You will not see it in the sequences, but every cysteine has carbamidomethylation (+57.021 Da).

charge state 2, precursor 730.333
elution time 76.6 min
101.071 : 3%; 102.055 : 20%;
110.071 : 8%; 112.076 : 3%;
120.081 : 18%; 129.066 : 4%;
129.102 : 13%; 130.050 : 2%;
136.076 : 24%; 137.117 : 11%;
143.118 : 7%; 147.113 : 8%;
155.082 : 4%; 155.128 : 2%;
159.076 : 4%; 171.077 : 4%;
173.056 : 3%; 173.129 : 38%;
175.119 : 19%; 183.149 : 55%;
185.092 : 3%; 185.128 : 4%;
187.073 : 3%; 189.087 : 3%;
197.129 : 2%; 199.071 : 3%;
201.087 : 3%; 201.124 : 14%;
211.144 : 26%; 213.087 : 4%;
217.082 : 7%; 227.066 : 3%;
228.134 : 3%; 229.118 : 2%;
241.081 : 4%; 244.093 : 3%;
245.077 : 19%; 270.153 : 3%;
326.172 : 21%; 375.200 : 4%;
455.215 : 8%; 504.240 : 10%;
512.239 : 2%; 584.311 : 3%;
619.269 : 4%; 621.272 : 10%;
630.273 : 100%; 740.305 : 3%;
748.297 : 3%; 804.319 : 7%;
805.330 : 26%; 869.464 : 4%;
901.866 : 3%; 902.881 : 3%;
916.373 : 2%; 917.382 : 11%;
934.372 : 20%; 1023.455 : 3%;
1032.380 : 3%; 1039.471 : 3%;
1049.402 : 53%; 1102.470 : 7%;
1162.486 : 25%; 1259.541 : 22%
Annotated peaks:
630.273 y11^2
183.149 int IP-CO
1049.402 y9
173.129 a2
805.330 y7
211.144 int IP
1162.486 y10
1259.541 y11
326.172 int PLD
102.055 E immonium
934.372 y8
245.077 int DE
175.119 y1
201.124 b2
504.240 y4
621.272 y11-H2O^2
455.215 int PLDE
217.082 int DE-CO
619.269 y5
375.200 y3
159.076 int EG-CO
187.073 int EG
201.087 int EA
1032.380 y9-NH3
227.066 int DE-H2O
916.373 y8-H2O
512.239 int PLDEG
229.118 int LD
Call: SIPLDEGEDEAQ[+0.9840]R (0.99)
Mods: deamidation on Q12
Calculated monoisotopic mass: 1458.6474 Da
Share of listed intensity explained: 73%
Bonds covered: 9 of 12
Protein: Cytoplasmic dynein 1 heavy chain 1 (DYNC1H1, Q14204)
Position in protein: 2384-2396
Precursor neutral mass: 1458.651 Da
Stretches of unproven order: S1-I2, G7-E8, A11-Q12

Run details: Sample source (organism): Homo sapiens. Sample conditions: material: formalin-fixed paraffin-embedded tumor tissue; clinical group: diffuse large B-cell lymphoma; mixed: patient tumor and super-SILAC cell line standard; extract: tryptic peptides, strong anion exchange fractionation. The protease here was trypsin. The fragments were produced by HCD.